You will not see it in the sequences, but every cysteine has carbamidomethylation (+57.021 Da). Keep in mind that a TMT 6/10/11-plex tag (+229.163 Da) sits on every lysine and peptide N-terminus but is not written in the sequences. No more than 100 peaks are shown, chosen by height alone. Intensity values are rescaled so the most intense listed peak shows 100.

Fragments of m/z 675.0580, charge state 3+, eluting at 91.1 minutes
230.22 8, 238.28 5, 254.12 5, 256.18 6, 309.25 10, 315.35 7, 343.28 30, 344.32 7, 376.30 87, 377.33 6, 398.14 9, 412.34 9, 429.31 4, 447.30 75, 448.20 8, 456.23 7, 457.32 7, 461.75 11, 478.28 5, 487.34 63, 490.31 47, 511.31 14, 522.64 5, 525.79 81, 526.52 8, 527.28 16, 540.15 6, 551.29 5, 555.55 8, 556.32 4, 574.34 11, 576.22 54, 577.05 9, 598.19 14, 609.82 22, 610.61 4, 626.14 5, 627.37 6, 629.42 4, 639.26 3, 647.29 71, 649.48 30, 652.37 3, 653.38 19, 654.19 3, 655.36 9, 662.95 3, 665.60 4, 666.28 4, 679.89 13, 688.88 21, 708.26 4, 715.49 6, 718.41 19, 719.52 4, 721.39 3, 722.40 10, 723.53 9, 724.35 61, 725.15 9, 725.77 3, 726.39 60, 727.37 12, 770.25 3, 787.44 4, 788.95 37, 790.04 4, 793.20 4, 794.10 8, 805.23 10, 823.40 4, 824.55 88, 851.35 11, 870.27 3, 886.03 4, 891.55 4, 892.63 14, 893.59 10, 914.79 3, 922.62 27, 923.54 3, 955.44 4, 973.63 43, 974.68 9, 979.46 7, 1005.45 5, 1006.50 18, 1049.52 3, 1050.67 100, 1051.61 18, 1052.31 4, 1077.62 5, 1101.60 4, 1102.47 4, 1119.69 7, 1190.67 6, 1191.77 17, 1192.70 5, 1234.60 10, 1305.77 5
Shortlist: {"LPASGAPVGAPASAAEAK": "very high, 99%"}
Share of listed intensity explained: 76%
Bond coverage: 15 of 17
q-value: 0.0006
Source protein: 26S proteasome non-ATPase regulatory subunit 6 (PAPYR_412, A0ABQ8UVM7)
Taxon: Paratrimastix pyriformis
Measured neutral mass: 2022.152 Da
Peak assignments:
b10	1050.67
b17²⁺	824.55
y1	376.30
b10²⁺	525.79
y2	447.30
y4	647.29
y8²⁺	487.34
b15²⁺	724.35
b6	726.39
y3	576.22
b9²⁺	490.31
y8	973.63
b16²⁺	788.95
y12²⁺	649.48
b1	343.28
b8	922.62
b12²⁺	609.82
b14²⁺	688.88
b13²⁺	653.38
y5	718.41
b10 iso1	1051.61
b3	511.31
b14-H2O²⁺	679.89
b6 iso1	727.37
b8²⁺	461.75
b11²⁺	574.34
y8 iso1	974.68
a2	412.34
y3 iso1	577.05
b5	655.36
y2 iso1	448.20
a5	627.37
y1 iso1	377.33
b13	1305.77
y10²⁺	551.29
y4-H2O	629.42
y6-H2O	787.44
b7	823.40
y2-H2O	429.31
y10	1101.60
y5 iso1	719.52
b8 iso1	923.54

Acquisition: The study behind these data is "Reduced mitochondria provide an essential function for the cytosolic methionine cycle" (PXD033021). organism=Paratrimastix pyriformis. The sample: material: cells; tmt channels: differential centrifugation subcellular fractions (LOPIT). Proteolytic enzyme: trypsin. The measurements used Orbitrap Fusion as the mass spectrometer and CID for fragmentation. Expect fragment mass errors of up to 0.5 m/z.